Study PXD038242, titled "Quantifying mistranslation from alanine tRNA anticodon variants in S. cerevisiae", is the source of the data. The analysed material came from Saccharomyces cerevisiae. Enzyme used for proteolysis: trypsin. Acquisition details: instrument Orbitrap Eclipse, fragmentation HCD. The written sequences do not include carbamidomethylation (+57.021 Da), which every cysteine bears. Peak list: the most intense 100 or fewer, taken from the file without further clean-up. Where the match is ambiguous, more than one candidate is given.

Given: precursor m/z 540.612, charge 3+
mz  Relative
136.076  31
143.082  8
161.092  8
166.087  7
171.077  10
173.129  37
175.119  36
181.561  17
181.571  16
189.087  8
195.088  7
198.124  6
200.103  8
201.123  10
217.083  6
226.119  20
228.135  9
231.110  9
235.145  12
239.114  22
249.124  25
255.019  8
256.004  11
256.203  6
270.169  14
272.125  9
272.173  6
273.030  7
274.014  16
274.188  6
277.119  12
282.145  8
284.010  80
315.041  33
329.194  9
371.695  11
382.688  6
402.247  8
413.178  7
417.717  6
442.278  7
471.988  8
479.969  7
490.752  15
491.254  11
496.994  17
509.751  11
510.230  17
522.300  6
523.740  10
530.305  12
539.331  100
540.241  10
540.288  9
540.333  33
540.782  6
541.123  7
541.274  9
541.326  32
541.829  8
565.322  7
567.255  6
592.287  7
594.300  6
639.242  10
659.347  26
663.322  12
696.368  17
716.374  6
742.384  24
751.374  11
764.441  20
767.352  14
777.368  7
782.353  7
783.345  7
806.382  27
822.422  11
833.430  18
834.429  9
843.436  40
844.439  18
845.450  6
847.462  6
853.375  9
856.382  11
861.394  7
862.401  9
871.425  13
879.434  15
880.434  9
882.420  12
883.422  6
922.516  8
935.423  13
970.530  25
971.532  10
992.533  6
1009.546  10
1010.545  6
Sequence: STTPSHSGTPQPLGPR - very strong, 99%
Mods: none
Formula: C68H110N22O24
Monoisotopic mass: 1618.8063 Da
Bond coverage: 9 of 15
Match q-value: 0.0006
Source protein: Chromatin structure-remodeling complex subunit RSC2 (RSC2, Q06488)
Organism: Saccharomyces cerevisiae
Measured neutral mass: 1618.814 Da
Residues whose order the peaks leave open: S1-T2, T3-H6, G8-T9, P10-Q11
Peaks accounted for: a2 = 161.092 | b2-H2O = 171.077 | y1 = 175.119 | b2 = 189.087 | y5++ = 270.169 | b3-H2O = 272.125 | y2 = 272.173 | y3 = 329.194 | y4 = 442.278 | y5-NH3 = 522.300 | y14++ = 716.374 | y7 = 764.441 | b9 = 856.382 | y9 = 922.516 | b10-H2O = 935.423 | y10 = 1009.546 | y10 iso1 = 1010.545